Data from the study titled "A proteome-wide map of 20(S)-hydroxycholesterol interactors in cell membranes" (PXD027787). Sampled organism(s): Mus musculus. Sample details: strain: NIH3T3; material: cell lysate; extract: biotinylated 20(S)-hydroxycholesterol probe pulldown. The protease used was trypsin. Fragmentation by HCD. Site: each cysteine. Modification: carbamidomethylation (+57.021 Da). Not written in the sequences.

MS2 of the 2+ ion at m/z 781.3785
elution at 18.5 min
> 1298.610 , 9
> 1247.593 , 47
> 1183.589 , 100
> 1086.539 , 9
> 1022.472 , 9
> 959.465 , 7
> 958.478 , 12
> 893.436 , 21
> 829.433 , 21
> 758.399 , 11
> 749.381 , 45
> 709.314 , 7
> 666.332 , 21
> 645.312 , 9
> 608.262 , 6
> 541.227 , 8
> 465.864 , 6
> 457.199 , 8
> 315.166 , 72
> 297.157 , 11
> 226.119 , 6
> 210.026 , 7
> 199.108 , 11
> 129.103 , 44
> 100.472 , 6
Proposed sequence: KADPQEAINCLM(+15.99)R
Probability: 0.90
Elemental formula: C63H108N20O22S2
Calculated mass: 1560.7388 Da
Backbone bonds with an ion: 4 of 12
Organism: Mus musculus
Neutral mass: 1560.742 Da
Order not fixed by the main ion series: K1-D3, P4-Q5, A7-I8, N9-R13
Labelled peaks:
- 709.314: y5+
- 893.436: y7+ +AI
- 1022.472: y8+ +E
- 1247.593: y10+ +PQ
- 315.166: b3+ +KAD
- 645.312: y5-CH4SO+
- 758.399: y6-CH4SO+
- 829.433: y7-CH4SO+
- 958.478: y8-CH4SO+
- 1086.539: y9-CH4SO+
- 1183.589: y10-CH4SO+
- 1298.610: y11-CH4SO+
- 297.157: b3-H2O+
- 749.381: precursor-CH4SO++